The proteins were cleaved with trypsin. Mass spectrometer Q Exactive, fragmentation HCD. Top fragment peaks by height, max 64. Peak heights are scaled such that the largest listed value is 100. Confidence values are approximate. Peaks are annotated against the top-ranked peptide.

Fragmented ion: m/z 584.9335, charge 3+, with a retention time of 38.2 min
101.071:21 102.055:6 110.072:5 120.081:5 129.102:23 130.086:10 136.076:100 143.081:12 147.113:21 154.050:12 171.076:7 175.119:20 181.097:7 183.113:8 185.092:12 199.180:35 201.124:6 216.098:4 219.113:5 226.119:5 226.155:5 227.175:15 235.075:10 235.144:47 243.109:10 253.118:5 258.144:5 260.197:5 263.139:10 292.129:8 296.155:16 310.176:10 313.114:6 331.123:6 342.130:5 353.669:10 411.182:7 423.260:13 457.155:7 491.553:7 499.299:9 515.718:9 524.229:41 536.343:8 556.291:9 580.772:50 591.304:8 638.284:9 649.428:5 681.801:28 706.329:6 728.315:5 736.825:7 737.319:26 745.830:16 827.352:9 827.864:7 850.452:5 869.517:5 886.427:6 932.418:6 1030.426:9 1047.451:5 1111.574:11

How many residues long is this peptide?
The peptide has 14 residues.

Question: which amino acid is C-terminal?
R = arginine.

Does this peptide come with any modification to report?
No reportable modification.

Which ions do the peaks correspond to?
175.12 y1+ | 591.30 y4+ | 296.16 y4++ | 353.67 y5++ | 411.18 y6++ | 524.23 y8++ | 580.77 y9++ | 638.28 y10++ | 681.80 y11++ | 745.83 y12++ | 263.14 b2+ | 515.72 y8-NH3++ | 736.83 y12-H2O++ | 737.32 y12-NH3++ | 1030.43 b9-NH3+ | 235.14 a2+ | 216.10 internal-QS | 292.13 internal-YQ | 313.11 internal-QSD-H2O | 331.12 internal-QSD | 342.13 internal-PED | 457.16 internal-PEDD | 101.07 imm Q | 102.06 imm E | 136.08 imm Y

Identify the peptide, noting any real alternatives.
#1 VYQSDLPEDDMRER (prob. 0.99)